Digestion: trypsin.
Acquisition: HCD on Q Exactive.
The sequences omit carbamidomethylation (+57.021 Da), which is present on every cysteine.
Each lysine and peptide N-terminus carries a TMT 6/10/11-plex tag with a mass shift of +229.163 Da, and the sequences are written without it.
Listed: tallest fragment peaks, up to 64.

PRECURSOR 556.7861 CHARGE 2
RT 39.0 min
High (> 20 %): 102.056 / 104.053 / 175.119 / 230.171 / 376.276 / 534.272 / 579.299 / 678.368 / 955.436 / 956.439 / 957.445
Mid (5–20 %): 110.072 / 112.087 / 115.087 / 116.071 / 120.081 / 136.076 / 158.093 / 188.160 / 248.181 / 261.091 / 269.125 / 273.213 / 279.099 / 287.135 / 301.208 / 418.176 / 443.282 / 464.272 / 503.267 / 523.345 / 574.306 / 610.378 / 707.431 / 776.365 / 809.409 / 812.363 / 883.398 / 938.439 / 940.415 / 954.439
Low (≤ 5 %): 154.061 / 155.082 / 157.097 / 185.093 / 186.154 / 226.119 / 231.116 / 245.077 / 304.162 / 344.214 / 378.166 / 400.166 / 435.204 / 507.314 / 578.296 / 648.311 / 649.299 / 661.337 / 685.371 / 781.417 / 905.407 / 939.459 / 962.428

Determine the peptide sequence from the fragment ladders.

Precursor m/z = 556.7861, charge = 2+, neutral mass = 1111.558 Da.

For the y series, read from the C-terminus and start from water plus a proton (19.018):
y1 175.119: +156.101 = R
y2 304.162: +129.043 = E
y3 435.204: +131.042 = M
y4 534.272: +99.068 = V
y5 649.299: +115.027 = D
y6 812.363: +163.064 = Y
Taking the last y ion from MH+ leaves 300.20 = A with the terminal +229.16

The b ladder begins at 1.007 (a proton) and is read from the N-terminus:
b1 301.208: +300.201 = A with the terminal +229.16
b2 464.272: +163.064 = Y
b3 579.299: +115.027 = D
b4 678.368: +99.069 = V
b5 809.409: +131.041 = M
Interval from the last b ion to the full peptide (MH+ less H2O): 285.15 = a gap that could be E + R, or V + W

Calculated mass 1111.553 Da; matched peptide AYDVMER.

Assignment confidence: 0.99
Ion assignments: immonium E at 102.056; immonium M at 104.053; immonium R-17 at 112.087; immonium Y at 136.076; y1-17 at 158.093; y1 at 175.119; whole tag at 230.171; internal VM at 231.116; internal ME at 261.091; a1 at 273.213; internal YD at 279.099; y2-17 at 287.135; b1 at 301.208; y2 at 304.162; internal YDV at 378.166; y3-17 at 418.176; y3 at 435.204; b2 at 464.272; y4 at 534.272; b3 at 579.299; y5 at 649.299; b4 at 678.368; a5 at 781.417; b5 at 809.409; y6 at 812.363